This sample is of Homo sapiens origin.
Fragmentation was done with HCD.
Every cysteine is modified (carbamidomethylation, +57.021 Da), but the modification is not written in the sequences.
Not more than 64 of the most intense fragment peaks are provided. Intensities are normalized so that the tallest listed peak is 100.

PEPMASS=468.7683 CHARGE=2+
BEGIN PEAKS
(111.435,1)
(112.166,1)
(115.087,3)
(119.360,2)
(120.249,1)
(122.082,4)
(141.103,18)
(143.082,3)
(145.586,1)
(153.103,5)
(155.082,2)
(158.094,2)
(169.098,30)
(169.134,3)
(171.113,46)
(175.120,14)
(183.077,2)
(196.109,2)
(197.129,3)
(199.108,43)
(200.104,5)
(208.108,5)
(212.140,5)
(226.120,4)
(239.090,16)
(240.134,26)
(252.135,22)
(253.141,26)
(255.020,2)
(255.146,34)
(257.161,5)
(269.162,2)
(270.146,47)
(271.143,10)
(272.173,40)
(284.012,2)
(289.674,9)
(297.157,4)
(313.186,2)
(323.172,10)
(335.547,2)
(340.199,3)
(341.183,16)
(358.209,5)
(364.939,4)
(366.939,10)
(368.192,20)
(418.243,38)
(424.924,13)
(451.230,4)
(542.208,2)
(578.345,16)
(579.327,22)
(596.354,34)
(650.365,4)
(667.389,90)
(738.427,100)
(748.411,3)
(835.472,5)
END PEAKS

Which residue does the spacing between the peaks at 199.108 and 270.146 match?
The gap amounts to 71.038; the matching residue is alanine (A) at residue mass 71.037.

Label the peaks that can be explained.
y1 (175.12), y2 (272.17), y5 (596.35), y6 (667.39), y7 (738.43), y8^2 (418.24), b2 (199.11), b3 (270.15), b4 (341.18), y1-NH3 (158.09), y2-NH3 (255.15), y5-NH3 (579.33), y6-NH3 (650.37), b3-H2O (252.14), b4-H2O (323.17), b5-H2O (451.23), a2 (171.11), a4 (313.19), int. AA-CO (115.09), int. PA-CO (141.10), int. AA (143.08), int. PA (169.10), int. PV-CO (169.13), int. PV (197.13), int. AQ (200.10), int. QP (226.12), int. PAA (240.13), int. AAQ (271.14), int. AQP (297.16), int. PAAQ (368.19)

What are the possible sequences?
#1 TPAAQPVPR (0.99)

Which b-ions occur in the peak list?
b2, b3 and b4.

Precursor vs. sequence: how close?
The m/z calculates to 468.7667, so the error is +3.4 ppm.

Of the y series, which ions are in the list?
y1, y2, y5, y6, y7 and y8.